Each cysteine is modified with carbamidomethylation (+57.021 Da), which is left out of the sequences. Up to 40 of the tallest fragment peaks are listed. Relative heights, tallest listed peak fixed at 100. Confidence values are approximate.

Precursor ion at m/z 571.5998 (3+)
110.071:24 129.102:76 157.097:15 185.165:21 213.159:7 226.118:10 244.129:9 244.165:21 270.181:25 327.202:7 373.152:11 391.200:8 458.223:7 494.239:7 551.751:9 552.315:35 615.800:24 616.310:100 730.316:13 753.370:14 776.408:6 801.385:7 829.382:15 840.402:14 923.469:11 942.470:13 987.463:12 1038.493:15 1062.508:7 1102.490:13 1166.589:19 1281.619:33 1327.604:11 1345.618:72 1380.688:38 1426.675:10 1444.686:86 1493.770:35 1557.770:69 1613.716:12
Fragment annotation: y8 = 1062.508 | y12 = 1613.716 | y1-H2O = 129.102 | imm H = 110.071
Candidate peptides:
1. VCEYVDHLHEHFK, uncertain

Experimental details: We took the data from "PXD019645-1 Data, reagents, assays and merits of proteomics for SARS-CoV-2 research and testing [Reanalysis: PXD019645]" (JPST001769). The peptides come from proteins digested with trypsin. Tandem mass spectra were obtained on Orbitrap Fusion Lumos.